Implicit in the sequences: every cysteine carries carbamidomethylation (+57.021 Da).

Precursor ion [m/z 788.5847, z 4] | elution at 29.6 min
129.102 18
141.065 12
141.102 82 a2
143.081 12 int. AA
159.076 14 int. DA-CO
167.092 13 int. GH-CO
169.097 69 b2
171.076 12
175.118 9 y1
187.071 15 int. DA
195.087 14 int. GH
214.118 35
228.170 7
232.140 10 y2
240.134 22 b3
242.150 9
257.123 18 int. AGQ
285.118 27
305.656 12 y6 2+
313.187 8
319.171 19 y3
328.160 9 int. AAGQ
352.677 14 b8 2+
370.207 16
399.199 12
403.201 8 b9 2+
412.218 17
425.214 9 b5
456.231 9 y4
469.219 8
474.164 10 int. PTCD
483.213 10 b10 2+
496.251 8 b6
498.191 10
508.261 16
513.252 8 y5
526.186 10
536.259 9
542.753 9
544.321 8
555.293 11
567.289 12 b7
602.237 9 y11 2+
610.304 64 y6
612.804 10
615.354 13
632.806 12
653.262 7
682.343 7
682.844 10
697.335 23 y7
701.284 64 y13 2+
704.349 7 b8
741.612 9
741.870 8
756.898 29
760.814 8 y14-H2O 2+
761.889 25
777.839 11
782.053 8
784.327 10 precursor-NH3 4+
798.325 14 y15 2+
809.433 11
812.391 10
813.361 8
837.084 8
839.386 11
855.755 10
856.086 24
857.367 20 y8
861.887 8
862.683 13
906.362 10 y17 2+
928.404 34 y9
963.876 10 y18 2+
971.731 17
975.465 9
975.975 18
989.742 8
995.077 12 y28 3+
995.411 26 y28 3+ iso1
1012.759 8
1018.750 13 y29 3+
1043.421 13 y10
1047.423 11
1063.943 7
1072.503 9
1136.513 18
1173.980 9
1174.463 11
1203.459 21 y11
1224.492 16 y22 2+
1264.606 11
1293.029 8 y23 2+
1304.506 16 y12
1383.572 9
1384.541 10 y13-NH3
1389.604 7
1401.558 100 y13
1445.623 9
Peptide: PAAGQAAHTCFLDTDGHPTCDACSPGHSGR
Certainty: almost certain
PTMs: only the fixed ones
Chemical formula: C127H191N43O46S3
Calculated mass: 3150.3090 Da
Error: +0.2 ppm
Matched intensity: 58%
Backbone bonds with an ion: 25 of 29
Organism: Homo sapiens
Precursor neutral mass: 3150.310 Da
Order not fixed by the main ion series: G4-Q5, F11-L12, T14-D15, G16-H17

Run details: The sample is from Homo sapiens. Experimental condition: clinical group: histologically normal; time: fetal; material: heart; extract: basic reversed-phase peptide fractionation; method: basic reversed-phase fractionation, LTQ Orbitrap Elite; fraction: 27. Fragmentation: HCD.